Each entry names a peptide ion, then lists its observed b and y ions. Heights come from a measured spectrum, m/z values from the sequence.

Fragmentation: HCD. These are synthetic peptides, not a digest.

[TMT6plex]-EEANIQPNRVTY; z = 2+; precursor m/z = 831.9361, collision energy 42
{1304.6593, 7} y11
{1281.6749, 1} b9
{1175.6167, 8} y10
{1125.5737, 3} b8
{1104.5796, 3} y9
{990.5367, 3} y8
{914.4781, 20} b6
{877.4526, 3} y7
{786.4195, 26} b5
{749.3940, 13} y6
{741.3991, 2} b11^2
{673.3354, 100} b4
{652.3413, 2} y5
{641.3411, 4} b9^2
{559.2925, 36} b3
{538.2984, 5} y4
{488.2554, 54} b2
{359.2128, 51} b1
{283.1288, 8} y2
{182.0812, 7} y1

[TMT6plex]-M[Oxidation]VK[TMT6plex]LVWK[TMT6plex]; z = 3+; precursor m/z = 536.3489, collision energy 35
{774.5075, 30} y4
{661.4235, 36} y3
{615.9205, 51} y6^2
{566.3864, 34} y5^2
{562.3550, 100} y2
{523.3458, 22} b5^2
{476.2740, 4} b2
{473.8116, 18} b4^2
{417.2696, 8} b3^2
{377.2056, 9} b1
{376.2757, 49} y1

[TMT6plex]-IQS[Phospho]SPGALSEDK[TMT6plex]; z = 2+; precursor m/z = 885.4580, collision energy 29
{1394.6403, 10} b11
{1299.6031, 3} y10
{1279.6133, 4} b10
{1132.6047, 43} y9
{1063.5387, 5} b8
{1045.5728, 56} y8
{950.4546, 5} b7
{948.5200, 11} y7
{891.4985, 6} y6
{820.4614, 17} y5
{725.3433, 6} b4
{707.3773, 25} y4
{620.3453, 8} y3
{491.3027, 21} y2
{471.3128, 41} b2
{376.2757, 100} y1
{343.2543, 55} b1

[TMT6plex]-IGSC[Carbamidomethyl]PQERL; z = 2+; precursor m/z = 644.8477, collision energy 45
{946.4411, 46} y8
{889.4196, 6} y7
{872.4498, 15} b6
{802.3876, 5} y6
{744.3912, 2} b5
{647.3384, 100} b4
{642.3569, 26} y5
{579.3004, 5} b8^2
{545.3042, 3} y4
{487.3078, 61} b3
{417.2456, 8} y3
{400.2757, 43} b2
{343.2543, 34} b1
{288.2030, 37} y2
{132.1019, 4} y1

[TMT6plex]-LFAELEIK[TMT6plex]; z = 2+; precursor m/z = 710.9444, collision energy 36
{1078.6345, 62} y7
{1045.6132, 25} b7
{932.5291, 67} b6
{931.5662, 36} y6
{860.5291, 29} y5
{803.4865, 28} b5
{731.4865, 36} y4
{690.4024, 50} b4
{618.4024, 33} y3
{561.3598, 26} b3
{490.3227, 38} b2
{489.3598, 45} y2
{376.2757, 77} y1
{343.2543, 100} b1

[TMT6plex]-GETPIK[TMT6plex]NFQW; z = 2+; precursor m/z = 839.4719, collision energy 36
{1391.7521, 4} y9
{1345.7880, 3} b8
{1262.7095, 15} y8
{1198.7196, 7} b7
{1161.6617, 52} y7
{1084.6766, 6} b6
{1064.6090, 5} y6
{951.5250, 33} y5
{737.4269, 100} b9^2
{727.4188, 39} b5
{673.3976, 74} b8^2
{614.3347, 5} b4
{599.8635, 91} b7^2
{581.3345, 2} y7^2
{542.8420, 56} b6^2
{517.2819, 82} b3
{416.2343, 86} b2
{333.1557, 5} y2
{287.1917, 19} b1
{205.0972, 2} y1

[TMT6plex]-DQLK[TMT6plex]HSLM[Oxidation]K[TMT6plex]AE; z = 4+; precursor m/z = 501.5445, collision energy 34
{923.5070, 2} y6
{836.4749, 4} y5
{723.3909, 14} y4
{640.8900, 4} b7^2
{595.6935, 7} b9^3
{586.3398, 6} b3
{584.3480, 12} b6^2
{576.3555, 26} y3
{540.8319, 42} b5^2
{530.7866, 2} y7^2
{476.6075, 19} b8^3
{472.3025, 100} b4^2
{462.2571, 3} y6^2
{427.5957, 13} b7^3
{389.9011, 59} b6^3
{360.8904, 37} b5^3
{345.1971, 25} b1
{219.0975, 6} y2
{148.0604, 8} y1

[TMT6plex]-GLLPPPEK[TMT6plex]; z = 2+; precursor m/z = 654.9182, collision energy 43
{909.5607, 1} y6
{796.4766, 31} y5
{699.4238, 56} y4
{610.4125, 3} b4
{602.3711, 43} y3
{513.3598, 46} b3
{505.3183, 6} y2
{400.2757, 100} b2
{398.7419, 2} y5^2
{376.2757, 25} y1
{350.2156, 14} y4^2
{287.1917, 46} b1

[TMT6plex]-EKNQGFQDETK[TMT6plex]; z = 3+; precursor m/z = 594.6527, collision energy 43
{849.4515, 27} y5
{786.4307, 36} b5
{729.4092, 15} b4
{721.3929, 90} y4
{606.3660, 61} y3
{601.3507, 29} b3
{531.2825, 47} b7^2
{487.3078, 58} b2
{477.3234, 100} y2
{393.7190, 6} b5^2
{376.2757, 78} y1